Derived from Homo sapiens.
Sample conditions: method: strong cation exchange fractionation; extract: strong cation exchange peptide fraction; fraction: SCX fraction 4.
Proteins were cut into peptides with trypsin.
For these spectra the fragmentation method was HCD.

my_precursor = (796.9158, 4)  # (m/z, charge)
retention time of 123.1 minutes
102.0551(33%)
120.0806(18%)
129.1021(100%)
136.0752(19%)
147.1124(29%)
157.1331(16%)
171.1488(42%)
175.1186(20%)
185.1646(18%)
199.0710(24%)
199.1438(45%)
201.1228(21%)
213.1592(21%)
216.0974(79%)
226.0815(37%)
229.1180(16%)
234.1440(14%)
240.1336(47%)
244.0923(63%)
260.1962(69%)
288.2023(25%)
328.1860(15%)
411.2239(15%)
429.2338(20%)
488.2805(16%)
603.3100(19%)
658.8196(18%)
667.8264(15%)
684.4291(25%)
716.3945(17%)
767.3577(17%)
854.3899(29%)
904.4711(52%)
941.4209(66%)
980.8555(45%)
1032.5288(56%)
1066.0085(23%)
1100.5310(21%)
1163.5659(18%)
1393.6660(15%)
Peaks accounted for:
y1 +K	147.1124
y2 +L	260.1962
y6	684.4291
y26+++	980.8555
b2 +NE	244.0923
y1-H2O	129.1021
b2-H2O	226.0815
a2	216.0974
int(EVV)	328.1860
E immonium	102.0551
Match: NEGGESDWVKTEEVVVKEDLQKPVLDLK via the M+1 peak (0.60) / another sequence or form (0.40)
Precursor neutral mass: 3183.634 Da (M+1 peak)